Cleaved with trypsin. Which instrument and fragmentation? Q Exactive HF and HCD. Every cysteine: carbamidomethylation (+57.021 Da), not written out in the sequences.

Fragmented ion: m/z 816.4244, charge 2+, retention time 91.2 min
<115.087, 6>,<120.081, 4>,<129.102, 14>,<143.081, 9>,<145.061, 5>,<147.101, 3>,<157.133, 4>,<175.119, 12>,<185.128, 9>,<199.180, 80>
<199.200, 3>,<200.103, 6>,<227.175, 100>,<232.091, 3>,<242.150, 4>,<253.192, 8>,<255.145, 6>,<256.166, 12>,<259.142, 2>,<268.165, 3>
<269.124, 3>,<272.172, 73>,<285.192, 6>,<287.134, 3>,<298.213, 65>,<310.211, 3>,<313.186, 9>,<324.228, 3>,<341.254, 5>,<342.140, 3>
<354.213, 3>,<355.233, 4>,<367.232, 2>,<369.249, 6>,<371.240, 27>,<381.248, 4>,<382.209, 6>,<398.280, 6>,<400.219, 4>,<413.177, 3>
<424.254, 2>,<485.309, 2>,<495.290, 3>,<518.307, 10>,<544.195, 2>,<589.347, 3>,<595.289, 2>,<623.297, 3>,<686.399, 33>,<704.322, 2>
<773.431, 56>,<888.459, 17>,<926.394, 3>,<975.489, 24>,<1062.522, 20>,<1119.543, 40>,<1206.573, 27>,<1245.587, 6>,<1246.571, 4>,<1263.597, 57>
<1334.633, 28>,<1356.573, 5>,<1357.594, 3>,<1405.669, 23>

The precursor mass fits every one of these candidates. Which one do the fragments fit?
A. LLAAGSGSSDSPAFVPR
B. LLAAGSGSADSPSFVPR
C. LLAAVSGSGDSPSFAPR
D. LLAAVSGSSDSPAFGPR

Which one? A, LLAAGSGSSDSPAFVPR. Matched b and y fragment ions: 18 for A, 14 for B, 8 for C and 8 for D.

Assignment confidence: 99%
Peak labels: y1 at 175.119, y2 at 272.172, y3 at 371.240, y4 at 518.307, y5 at 589.347, y6 at 686.399, y7 at 773.431, y8 at 888.459, y9 at 975.489, y10 at 1062.522, y11 at 1119.543, y12 at 1206.573, y13 at 1263.597, y14 at 1334.633, y15 at 1405.669, b2 at 227.175, b3 at 298.213, b4 at 369.249, y2-NH3 at 255.145, y3-NH3 at 354.213, y13-H2O at 1245.587, y13-NH3 at 1246.571, y13-H2O^2+ at 623.297, b6-H2O at 495.290, a2 at 199.180, a4 at 341.254, internal AA-CO at 115.087, internal AA at 143.081, internal GS at 145.061, internal LA-CO at 157.133, internal LA at 185.128, internal AAG at 200.103, internal SGS at 232.091, internal LAA at 256.166, internal AAGS at 287.134, internal LAAG at 313.186, imm F at 120.081